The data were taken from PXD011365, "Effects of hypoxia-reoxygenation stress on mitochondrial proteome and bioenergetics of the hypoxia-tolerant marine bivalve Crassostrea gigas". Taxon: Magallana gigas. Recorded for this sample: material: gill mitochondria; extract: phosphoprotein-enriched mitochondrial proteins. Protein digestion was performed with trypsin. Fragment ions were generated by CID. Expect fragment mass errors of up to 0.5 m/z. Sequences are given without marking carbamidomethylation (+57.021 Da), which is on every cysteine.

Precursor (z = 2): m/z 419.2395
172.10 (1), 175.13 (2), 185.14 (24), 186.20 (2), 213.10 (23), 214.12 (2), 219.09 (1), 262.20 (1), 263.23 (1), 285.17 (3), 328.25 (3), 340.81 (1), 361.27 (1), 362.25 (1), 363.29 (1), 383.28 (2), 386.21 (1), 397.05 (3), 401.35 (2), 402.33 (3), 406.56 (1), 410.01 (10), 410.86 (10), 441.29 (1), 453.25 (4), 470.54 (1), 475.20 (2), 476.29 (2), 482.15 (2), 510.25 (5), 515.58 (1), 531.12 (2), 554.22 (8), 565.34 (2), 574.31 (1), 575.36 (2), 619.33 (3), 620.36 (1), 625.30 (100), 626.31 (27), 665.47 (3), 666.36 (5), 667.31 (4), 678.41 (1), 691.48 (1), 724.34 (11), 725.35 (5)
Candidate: IVDLSYK
Reliability: 0.95
Chemical formula: C39H64N8O12 | Precursor error: +0.1 ppm | Intensity explained: 70% | Backbone bonds with an ion: 4 of 6 | Observed mass: 836.464 Da
Identified fragments: y5 at 625.30; y5 iso1 at 626.31; a2 at 185.14; b2 at 213.10; y6 at 724.34; p-H2O++ at 410.01; y6 iso1 at 725.35; y3 at 397.05; b3 at 328.25